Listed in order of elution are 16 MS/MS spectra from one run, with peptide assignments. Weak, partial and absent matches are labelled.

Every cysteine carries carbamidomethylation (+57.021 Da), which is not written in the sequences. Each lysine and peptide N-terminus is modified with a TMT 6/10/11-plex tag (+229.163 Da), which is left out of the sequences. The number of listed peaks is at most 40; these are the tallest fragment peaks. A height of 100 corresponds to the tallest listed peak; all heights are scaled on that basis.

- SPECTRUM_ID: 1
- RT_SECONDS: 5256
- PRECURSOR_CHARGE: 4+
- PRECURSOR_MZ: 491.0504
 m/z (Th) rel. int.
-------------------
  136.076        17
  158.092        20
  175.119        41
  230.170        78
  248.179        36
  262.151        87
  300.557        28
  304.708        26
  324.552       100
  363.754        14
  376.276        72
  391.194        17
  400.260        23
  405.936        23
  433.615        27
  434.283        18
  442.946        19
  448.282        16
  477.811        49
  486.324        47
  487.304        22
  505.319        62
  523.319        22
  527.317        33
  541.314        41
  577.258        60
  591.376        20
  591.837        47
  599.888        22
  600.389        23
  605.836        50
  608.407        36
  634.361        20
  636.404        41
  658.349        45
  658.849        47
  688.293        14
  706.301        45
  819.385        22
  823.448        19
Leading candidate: RKLDLNQEEK as its M+1 isotope, probability 98%
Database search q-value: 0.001
From protein: DNA repair protein XRCC1 (XRCC1, P18887)
Labelled peaks: [(230.170, "cleaved tag"), (324.552, "b4^3"), (363.754, "b2-NH3^2"), (376.276, "y1"), (400.260, "b6^3"), (442.946, "b7^3"), (477.811, "b4-NH3^2"), (486.324, "b4^2"), (487.304, "y2-H2O"), (505.319, "y2"), (591.376, "b6-NH3^2"), (599.888, "b6^2"), (600.389, "b6^2 isotope"), (634.361, "y3")]

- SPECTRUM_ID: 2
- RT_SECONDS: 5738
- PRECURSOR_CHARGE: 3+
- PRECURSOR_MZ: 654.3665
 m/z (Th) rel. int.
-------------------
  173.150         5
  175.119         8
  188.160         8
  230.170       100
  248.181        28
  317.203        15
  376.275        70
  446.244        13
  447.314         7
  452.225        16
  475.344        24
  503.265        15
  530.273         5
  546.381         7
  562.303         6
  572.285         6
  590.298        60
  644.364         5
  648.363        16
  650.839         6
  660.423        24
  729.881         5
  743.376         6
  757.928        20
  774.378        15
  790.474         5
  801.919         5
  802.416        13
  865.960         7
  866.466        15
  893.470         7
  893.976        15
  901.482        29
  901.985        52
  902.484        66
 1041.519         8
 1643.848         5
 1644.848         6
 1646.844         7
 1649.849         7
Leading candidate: SEGSPSQRLENAVK as its M+1 isotope, probability 99%
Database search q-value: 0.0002
From protein: Mitogen-activated protein kinase kinase kinase kinase 4 (MAP4K4, O95819)
Labelled peaks: [(230.170, "cleaved tag"), (317.203, "b1"), (376.275, "y1"), (446.244, "b2"), (475.344, "y2"), (503.265, "b3"), (546.381, "y3"), (562.303, "a4"), (572.285, "b4-H2O"), (590.298, "b4"), (648.363, "p-NH3^3"), (650.839, "b10^2"), (660.423, "y4"), (743.376, "b12^2"), (757.928, "y12^2"), (774.378, "b6"), (1041.519, "b8-NH3")]

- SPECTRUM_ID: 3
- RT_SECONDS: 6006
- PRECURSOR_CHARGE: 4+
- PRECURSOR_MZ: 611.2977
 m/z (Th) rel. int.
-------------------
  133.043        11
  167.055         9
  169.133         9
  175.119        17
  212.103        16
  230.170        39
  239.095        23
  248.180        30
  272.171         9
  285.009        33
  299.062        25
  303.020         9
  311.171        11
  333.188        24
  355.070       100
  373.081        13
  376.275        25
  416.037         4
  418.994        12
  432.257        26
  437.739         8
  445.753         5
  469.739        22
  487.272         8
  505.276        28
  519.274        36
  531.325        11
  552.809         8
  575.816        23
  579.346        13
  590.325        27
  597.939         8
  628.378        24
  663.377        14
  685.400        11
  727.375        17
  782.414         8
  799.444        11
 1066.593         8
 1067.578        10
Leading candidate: NM(+15.99)VHPNVICDGCNGPVVGTR as its M+1 isotope, probability 99%
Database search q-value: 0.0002
From protein: Sequestosome-1 (SQSTM1, Q13501)
Labelled peaks: [(133.043, "immonium C(cam)"), (175.119, "y1"), (230.170, "cleaved tag"), (311.171, "int(PNV)"), (333.188, "y3"), (432.257, "y4"), (469.739, "b6^2"), (519.274, "b7^2"), (531.325, "y5"), (575.816, "b8^2"), (628.378, "y6"), (663.377, "b4-CH4SO"), (685.400, "y7"), (727.375, "b4"), (782.414, "y8-NH3"), (799.444, "y8")]

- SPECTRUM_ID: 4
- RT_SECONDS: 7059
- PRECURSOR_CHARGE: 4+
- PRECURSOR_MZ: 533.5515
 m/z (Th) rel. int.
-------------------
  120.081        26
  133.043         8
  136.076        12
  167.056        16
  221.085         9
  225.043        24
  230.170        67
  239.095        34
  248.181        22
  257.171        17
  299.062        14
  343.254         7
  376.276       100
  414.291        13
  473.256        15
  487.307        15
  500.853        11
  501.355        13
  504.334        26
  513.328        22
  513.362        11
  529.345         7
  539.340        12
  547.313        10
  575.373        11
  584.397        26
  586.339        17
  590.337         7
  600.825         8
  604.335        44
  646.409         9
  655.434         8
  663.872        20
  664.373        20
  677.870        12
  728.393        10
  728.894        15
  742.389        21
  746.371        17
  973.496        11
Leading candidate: AATSRYTLNFEAAQK as its M+2 isotope, probability 99%
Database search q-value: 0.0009
From protein: Versican core protein (VCAN, P13611)
Labelled peaks: [(120.081, "immonium F"), (136.076, "immonium Y"), (230.170, "cleaved tag"), (376.276, "y1"), (487.307, "y2-NH3"), (504.334, "y2"), (547.313, "b8^2"), (575.373, "y3"), (604.335, "b9^2"), (646.409, "y4"), (677.870, "b10^2"), (742.389, "b11^2")]

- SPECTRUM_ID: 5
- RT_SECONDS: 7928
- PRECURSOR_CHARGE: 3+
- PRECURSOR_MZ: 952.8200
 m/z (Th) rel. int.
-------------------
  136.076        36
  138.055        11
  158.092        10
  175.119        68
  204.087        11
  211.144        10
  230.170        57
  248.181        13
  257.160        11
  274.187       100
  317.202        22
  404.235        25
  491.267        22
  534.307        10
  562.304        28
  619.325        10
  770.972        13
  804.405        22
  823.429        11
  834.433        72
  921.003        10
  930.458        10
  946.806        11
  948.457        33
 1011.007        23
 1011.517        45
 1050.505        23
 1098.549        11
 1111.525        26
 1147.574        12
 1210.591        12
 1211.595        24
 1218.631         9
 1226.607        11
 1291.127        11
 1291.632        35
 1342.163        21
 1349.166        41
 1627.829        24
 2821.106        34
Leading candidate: SSSAGGQGSYVPLLRDTDSSVASEVR as its M+2 isotope, probability 99%
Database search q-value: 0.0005
From protein: Lipolysis-stimulated lipoprotein receptor (LSR, Q86X29)
Labelled peaks: [(136.076, "immonium Y"), (158.092, "y1-NH3"), (175.119, "y1"), (211.144, "int(PL)"), (230.170, "cleaved tag"), (257.160, "y2-NH3"), (274.187, "y2"), (317.202, "b1"), (404.235, "b2"), (491.267, "b3"), (534.307, "a4"), (562.304, "b4"), (619.325, "b5"), (804.405, "b7"), (834.433, "y8"), (948.457, "b9"), (1011.007, "b18^2"), (1011.517, "b18^2 isotope"), (1050.505, "y10"), (1111.525, "b10"), (1147.574, "b21^2"), (1210.591, "b11"), (1211.595, "b11 isotope"), (1226.607, "b23^2"), (1291.127, "b24^2"), (1291.632, "b24^2 isotope"), (1627.829, "y15-NH3")]

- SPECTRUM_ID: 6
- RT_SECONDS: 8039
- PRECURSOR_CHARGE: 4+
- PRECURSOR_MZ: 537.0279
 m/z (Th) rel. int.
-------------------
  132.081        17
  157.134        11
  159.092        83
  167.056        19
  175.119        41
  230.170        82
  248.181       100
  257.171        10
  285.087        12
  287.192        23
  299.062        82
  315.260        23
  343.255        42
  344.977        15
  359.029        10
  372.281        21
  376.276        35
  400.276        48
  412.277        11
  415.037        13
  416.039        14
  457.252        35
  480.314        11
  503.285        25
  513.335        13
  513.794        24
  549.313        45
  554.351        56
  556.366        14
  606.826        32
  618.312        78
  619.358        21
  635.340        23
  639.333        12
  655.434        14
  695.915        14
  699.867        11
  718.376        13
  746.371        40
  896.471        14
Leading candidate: ICDQWDALGSLTHSRR as its M+1 isotope, probability 99%
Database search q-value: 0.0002
From protein: Alpha-actinin-4 (ACTN4, O43707)
Labelled peaks: [(159.092, "immonium W"), (175.119, "y1"), (230.170, "cleaved tag"), (315.260, "a1"), (343.255, "b1"), (457.252, "y8^2"), (503.285, "b2"), (513.794, "y9^2"), (549.313, "y10^2"), (606.826, "y11^2"), (618.312, "b3"), (639.333, "y5-NH3"), (699.867, "y12^2"), (718.376, "a4"), (746.371, "b4"), (896.471, "y8-NH3")]

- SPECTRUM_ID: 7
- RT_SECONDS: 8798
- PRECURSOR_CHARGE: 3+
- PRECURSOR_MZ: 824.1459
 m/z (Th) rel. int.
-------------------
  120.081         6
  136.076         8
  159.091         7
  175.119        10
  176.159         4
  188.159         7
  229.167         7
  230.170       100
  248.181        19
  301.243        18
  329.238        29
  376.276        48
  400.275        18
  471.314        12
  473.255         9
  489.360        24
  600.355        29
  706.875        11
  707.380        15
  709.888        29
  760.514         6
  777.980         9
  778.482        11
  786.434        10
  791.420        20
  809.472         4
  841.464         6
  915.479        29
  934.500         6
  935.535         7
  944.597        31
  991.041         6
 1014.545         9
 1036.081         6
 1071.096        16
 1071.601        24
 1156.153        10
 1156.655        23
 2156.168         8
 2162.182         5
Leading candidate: VAAEWEVQNRIPSGTILK as its M+1 isotope, probability 99%
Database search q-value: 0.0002
From protein: Acyl-CoA dehydrogenase family member 10 (ACAD10, Q6JQN1)
Labelled peaks: [(159.091, "immonium W"), (230.170, "cleaved tag"), (301.243, "a1"), (329.238, "b1"), (376.276, "y1"), (400.275, "b2"), (471.314, "b3"), (489.360, "y2"), (600.355, "b4"), (706.875, "b10^2"), (707.380, "b10^2 isotope"), (760.514, "y5"), (777.980, "y12^2"), (778.482, "y12^2 isotope"), (786.434, "b5"), (915.479, "b6"), (934.500, "b15^2"), (935.535, "y14^2"), (944.597, "y7"), (991.041, "b16^2"), (1014.545, "b7"), (1071.096, "y17^2"), (1071.601, "y17^2 isotope")]

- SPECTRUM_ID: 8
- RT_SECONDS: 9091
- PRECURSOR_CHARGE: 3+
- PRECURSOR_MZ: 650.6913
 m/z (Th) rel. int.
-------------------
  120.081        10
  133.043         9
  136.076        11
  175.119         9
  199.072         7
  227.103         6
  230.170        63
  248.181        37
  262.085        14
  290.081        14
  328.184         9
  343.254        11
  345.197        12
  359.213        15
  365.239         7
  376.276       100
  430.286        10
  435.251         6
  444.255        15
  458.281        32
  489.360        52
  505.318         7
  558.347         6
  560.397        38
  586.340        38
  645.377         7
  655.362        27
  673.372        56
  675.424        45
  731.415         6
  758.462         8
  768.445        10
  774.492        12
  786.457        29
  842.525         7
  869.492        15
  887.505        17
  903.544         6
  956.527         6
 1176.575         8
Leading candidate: Q(+0.98)VQSLTCEVDALK, probability 99%
Error: -1.3 ppm
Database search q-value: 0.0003
From protein: Vimentin (VIM, P08670)
Labelled peaks: [(133.043, "immonium C(cam)"), (230.170, "cleaved tag"), (262.085, "int(TC)"), (290.081, "int(CE)"), (359.213, "b1"), (376.276, "y1"), (430.286, "a2"), (458.281, "b2"), (489.360, "y2"), (558.347, "a3"), (560.397, "y3"), (586.340, "b3"), (645.377, "a4"), (655.362, "b4-H2O"), (673.372, "b4"), (675.424, "y4"), (758.462, "a5"), (768.445, "b5-H2O"), (774.492, "y5"), (786.457, "b5"), (869.492, "b6-H2O"), (887.505, "b6"), (1176.575, "b8")]

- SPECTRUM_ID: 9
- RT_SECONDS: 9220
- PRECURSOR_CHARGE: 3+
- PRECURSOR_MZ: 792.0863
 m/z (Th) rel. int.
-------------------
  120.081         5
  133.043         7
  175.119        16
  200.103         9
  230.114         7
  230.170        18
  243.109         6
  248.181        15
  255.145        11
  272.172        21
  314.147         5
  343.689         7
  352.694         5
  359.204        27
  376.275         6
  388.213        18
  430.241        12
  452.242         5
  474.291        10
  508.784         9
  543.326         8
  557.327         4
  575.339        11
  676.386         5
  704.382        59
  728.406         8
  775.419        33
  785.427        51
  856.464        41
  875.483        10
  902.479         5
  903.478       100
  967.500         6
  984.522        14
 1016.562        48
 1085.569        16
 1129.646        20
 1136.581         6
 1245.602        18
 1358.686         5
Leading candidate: PFTEAQLLCTQAGGQLASPR, probability 99%
Error: +2.4 ppm
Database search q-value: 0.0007
From protein: Pulmonary surfactant-associated protein D (SFTPD, P35247)
Labelled peaks: [(120.081, "immonium F"), (133.043, "immonium C(cam)"), (175.119, "y1"), (200.103, "int(AQ)"), (230.114, "int(TQ)"), (230.170, "cleaved tag"), (243.109, "int(GGQ)"), (255.145, "y2-NH3"), (272.172, "y2"), (314.147, "int(QAGG)"), (359.204, "y3"), (430.241, "y4"), (474.291, "b2"), (543.326, "y5"), (557.327, "b3-H2O"), (575.339, "b3"), (676.386, "a4"), (704.382, "b4"), (728.406, "y7"), (775.419, "b5"), (785.427, "y8"), (856.464, "y9"), (875.483, "a6"), (903.478, "b6"), (967.500, "y10-NH3"), (984.522, "y10"), (1016.562, "b7"), (1085.569, "y11"), (1129.646, "b8"), (1245.602, "y12"), (1358.686, "y13")]

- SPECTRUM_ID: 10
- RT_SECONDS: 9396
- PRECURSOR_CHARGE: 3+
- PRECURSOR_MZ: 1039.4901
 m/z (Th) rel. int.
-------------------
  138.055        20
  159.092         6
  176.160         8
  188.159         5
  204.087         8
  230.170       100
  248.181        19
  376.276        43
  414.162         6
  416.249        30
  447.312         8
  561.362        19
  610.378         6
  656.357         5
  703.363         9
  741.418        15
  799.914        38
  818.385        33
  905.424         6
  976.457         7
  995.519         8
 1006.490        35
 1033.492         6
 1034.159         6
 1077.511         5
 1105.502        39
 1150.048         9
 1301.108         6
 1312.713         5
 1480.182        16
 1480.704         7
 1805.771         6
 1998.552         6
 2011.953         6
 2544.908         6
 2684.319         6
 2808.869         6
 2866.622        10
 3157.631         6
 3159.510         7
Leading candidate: WTGEDSAEPNSDSAEWIRDMYAK, probability 99%
Error: -3.7 ppm
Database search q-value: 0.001
From protein: Extracellular superoxide dismutase [Cu-Zn] (SOD3, P08294)
Labelled peaks: [(159.092, "immonium W"), (230.170, "cleaved tag"), (376.276, "y1"), (414.162, "int(PNSD)"), (416.249, "b1"), (447.312, "y2"), (610.378, "y3"), (656.357, "y8^2"), (703.363, "b4"), (741.418, "y4"), (799.914, "y11^2"), (818.385, "b5"), (905.424, "b6"), (976.457, "b7"), (995.519, "y6-NH3"), (1006.490, "y15^2"), (1033.492, "p-H2O^3"), (1077.511, "a8"), (1105.502, "b8"), (1150.048, "y18^2"), (1805.771, "b15")]

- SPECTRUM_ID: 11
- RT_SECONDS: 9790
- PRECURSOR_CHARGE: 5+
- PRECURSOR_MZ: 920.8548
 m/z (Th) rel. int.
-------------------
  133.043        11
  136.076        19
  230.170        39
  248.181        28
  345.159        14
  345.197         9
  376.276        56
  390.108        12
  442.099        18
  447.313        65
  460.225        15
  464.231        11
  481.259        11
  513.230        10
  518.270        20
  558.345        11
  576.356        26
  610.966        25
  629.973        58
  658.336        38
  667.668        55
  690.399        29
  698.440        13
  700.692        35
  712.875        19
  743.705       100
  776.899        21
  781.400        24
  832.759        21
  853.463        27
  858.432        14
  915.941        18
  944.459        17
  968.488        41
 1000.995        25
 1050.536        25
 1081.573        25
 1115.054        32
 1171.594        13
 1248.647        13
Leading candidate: DDKPVNCHQYDGLVELATICALCNDSALDYNEAK as its M+1 isotope, probability 95%
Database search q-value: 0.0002
From protein: Sarcoplasmic/endoplasmic reticulum calcium ATPase 2 (ATP2A2, P16615)
Labelled peaks: [(133.043, "immonium C(cam)"), (136.076, "immonium Y"), (230.170, "cleaved tag"), (345.159, "int(ICA)"), (345.197, "b1"), (376.276, "y1"), (390.108, "int(CND)"), (447.313, "y2"), (460.225, "b2"), (518.270, "b9^3"), (558.345, "y3-H2O"), (576.356, "y3"), (610.966, "b11^3"), (629.973, "b12^3"), (667.668, "b13^3"), (690.399, "y4"), (700.692, "b14^3"), (712.875, "b8^2"), (743.705, "b15^3"), (776.899, "b9^2"), (781.400, "b16^3"), (853.463, "y5"), (858.432, "b10^2"), (915.941, "b11^2"), (944.459, "b12^2"), (968.488, "y6"), (1000.995, "b13^2"), (1050.536, "b14^2"), (1081.573, "y7"), (1115.054, "b15^2"), (1171.594, "b16^2")]

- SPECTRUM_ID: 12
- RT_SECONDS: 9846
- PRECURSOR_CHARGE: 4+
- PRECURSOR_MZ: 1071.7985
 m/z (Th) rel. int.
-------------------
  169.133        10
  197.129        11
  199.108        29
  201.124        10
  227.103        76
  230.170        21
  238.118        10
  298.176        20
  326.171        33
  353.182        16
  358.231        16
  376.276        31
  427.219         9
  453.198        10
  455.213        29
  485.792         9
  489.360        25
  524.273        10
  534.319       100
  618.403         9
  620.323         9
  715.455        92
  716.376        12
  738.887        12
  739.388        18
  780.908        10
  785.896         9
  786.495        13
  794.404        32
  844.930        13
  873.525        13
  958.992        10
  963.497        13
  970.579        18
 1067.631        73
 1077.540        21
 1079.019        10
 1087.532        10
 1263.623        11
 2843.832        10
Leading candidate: DFQTLENWM(+15.99)LQTLNEEPVTPEPEVEPPSAPELK as its M+2 isotope, probability 60% / DFQTLENWMLQTLNEEP(+15.99)VTPEPEVEPPSAPELK as its M+2 isotope, probability 10% / DFQTLENWMLQTLNEEPVTP(+15.99)EPEVEPPSAPELK as its M+2 isotope, probability 10% / DFQTLENWMLQTLNEEPVTPEP(+15.99)EVEPPSAPELK as its M+2 isotope, probability 10%
From protein: Thioredoxin domain-containing protein 5 (TXNDC5, Q8NBS9)
Labelled peaks for the first candidate: [(169.133, "int(PV-CO)"), (197.129, "int(PV)"), (199.108, "int(TP)"), (201.124, "int(VT)"), (227.103, "int(EP)"), (230.170, "cleaved tag"), (298.176, "int(PVT)"), (326.171, "int(EPV)"), (353.182, "int(PPSA)"), (358.231, "y4^2"), (376.276, "y1"), (427.219, "int(EPVT)"), (453.198, "int(PEPE)"), (455.213, "int(EEPV)"), (485.792, "y7^2"), (489.360, "y2"), (524.273, "int(PVTPE)"), (534.319, "y8^2"), (618.403, "y3"), (620.323, "b3"), (715.455, "y4"), (786.495, "y5"), (873.525, "y6"), (963.497, "b6"), (970.579, "y7"), (1067.631, "y8"), (1077.540, "b7"), (1263.623, "b8")]

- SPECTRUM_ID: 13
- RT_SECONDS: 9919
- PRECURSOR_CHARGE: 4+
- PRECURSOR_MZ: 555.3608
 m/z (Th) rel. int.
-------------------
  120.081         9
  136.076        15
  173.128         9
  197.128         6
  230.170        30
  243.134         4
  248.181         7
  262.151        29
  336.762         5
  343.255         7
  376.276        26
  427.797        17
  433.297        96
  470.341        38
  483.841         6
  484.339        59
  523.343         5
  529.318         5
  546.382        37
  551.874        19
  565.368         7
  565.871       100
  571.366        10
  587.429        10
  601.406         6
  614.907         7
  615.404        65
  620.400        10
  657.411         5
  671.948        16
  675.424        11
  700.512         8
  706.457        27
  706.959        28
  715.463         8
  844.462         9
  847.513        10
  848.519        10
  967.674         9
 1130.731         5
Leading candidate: KIPGIYVLSLEIGK as its M+1 isotope, probability 99%
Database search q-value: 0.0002
From protein: Palmitoyl-protein thioesterase 1 (PPT1, P50897)
Labelled peaks: [(136.076, "immonium Y"), (230.170, "cleaved tag"), (243.134, "int(LE)"), (376.276, "y1"), (427.797, "b4^2"), (433.297, "y2"), (484.339, "b5^2"), (546.382, "y3"), (565.871, "b6^2"), (587.429, "b1"), (615.404, "b7^2"), (657.411, "y4-H2O"), (671.948, "b8^2"), (675.424, "y4"), (700.512, "b2"), (706.457, "b9-H2O^2"), (706.959, "b9-H2O^2 isotope"), (715.463, "b9^2"), (967.674, "b5"), (1130.731, "b6")]

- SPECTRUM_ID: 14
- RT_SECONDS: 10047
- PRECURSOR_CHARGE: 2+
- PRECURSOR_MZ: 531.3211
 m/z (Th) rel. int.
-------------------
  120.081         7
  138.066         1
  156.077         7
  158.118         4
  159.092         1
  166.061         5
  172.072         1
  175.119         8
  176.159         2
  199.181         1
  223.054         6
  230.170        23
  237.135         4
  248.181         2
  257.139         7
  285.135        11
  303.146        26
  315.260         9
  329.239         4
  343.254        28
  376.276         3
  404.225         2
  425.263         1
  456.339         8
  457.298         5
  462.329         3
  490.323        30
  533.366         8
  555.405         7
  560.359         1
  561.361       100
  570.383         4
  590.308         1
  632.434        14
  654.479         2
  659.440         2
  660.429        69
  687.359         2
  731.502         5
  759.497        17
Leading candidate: LFAVVHF, probability 90%
Error: +0.4 ppm
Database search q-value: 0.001
From protein: Large ribosomal subunit protein bL21m (MRPL21, Q7Z2W9)
Labelled peaks: [(120.081, "immonium F"), (230.170, "cleaved tag"), (237.135, "int(VH)"), (285.135, "y2-H2O"), (303.146, "y2"), (315.260, "a1"), (343.254, "b1"), (462.329, "a2"), (490.323, "b2"), (533.366, "a3"), (561.361, "b3"), (632.434, "a4"), (660.429, "b4"), (731.502, "a5"), (759.497, "b5")]

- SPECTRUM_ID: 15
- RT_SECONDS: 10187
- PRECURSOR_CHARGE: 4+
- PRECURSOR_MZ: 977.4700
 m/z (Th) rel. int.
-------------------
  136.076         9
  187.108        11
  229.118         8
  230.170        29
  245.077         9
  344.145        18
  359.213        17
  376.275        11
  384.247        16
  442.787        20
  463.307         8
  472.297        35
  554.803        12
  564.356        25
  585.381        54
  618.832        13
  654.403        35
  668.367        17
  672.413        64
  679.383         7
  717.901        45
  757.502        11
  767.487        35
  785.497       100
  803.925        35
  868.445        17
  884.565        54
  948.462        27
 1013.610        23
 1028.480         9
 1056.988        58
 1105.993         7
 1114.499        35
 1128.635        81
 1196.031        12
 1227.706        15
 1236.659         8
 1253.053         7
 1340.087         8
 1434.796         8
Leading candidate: ELISLVEDVSSNYDGCCEGDVVQCIRDTSK as its M+1 isotope, probability 98%
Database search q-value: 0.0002
From protein: Afamin (AFM, P43652)
Labelled peaks: [(136.076, "immonium Y"), (187.108, "int(VS)"), (229.118, "int(VE)"), (230.170, "cleaved tag"), (245.077, "int(ED)"), (344.145, "int(VED)"), (359.213, "b1"), (376.275, "y1"), (463.307, "y2"), (472.297, "b2"), (554.803, "y7^2"), (564.356, "y3"), (585.381, "b3"), (618.832, "y8^2"), (654.403, "b4-H2O"), (668.367, "y9^2"), (672.413, "b4"), (679.383, "y4"), (717.901, "y10^2"), (757.502, "a5"), (767.487, "b5-H2O"), (785.497, "b5"), (803.925, "y12^2"), (868.445, "y13^2"), (884.565, "b6"), (948.462, "y14^2"), (1013.610, "b7"), (1028.480, "y15^2"), (1056.988, "y16^2"), (1105.993, "y17-NH3^2"), (1114.499, "y17^2"), (1128.635, "b8"), (1196.031, "y18^2"), (1227.706, "b9"), (1236.659, "y8"), (1253.053, "y19^2"), (1340.087, "y21^2"), (1434.796, "y10")]

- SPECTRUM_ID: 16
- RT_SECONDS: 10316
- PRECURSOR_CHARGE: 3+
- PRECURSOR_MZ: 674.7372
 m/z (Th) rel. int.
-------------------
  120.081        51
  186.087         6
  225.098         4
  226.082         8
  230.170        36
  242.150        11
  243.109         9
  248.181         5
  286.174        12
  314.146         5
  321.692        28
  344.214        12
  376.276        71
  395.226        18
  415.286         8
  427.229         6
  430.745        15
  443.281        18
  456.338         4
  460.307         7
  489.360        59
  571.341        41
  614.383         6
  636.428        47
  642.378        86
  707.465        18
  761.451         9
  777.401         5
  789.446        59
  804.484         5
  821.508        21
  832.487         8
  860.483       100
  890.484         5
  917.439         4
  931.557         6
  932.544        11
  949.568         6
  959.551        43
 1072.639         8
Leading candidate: NVQAFAVLQNAFLK as its M+1 isotope, probability 99%
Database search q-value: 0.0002
From protein: WD repeat and FYVE domain-containing protein 3 (WDFY3, Q8IZQ1)
Labelled peaks: [(120.081, "immonium F"), (186.087, "int(NA)"), (230.170, "cleaved tag"), (242.150, "int(LQ)"), (243.109, "int(QN)"), (314.146, "int(QNA)"), (344.214, "b1"), (376.276, "y1"), (415.286, "a2"), (427.229, "int(LQNA)"), (443.281, "b2"), (489.360, "y2"), (571.341, "b3"), (614.383, "a4"), (636.428, "y3"), (642.378, "b4"), (707.465, "y4"), (761.451, "a5"), (789.446, "b5"), (804.484, "y5-NH3"), (821.508, "y5"), (832.487, "a6"), (860.483, "b6"), (931.557, "a7"), (932.544, "y6-NH3"), (949.568, "y6"), (959.551, "b7"), (1072.639, "b8")]

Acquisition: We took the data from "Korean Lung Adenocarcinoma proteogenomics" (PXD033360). Taxonomy: Homo sapiens. Experimental condition: material: lung tissue; clinical group: never-smoker lung adenocarcinoma without EGFR or ALK alteration; extract: tryptic peptides, high-pH reversed-phase fraction, global proteome; fraction: 6. Proteolytic enzyme: trypsin. Acquisition: HCD on Q Exactive.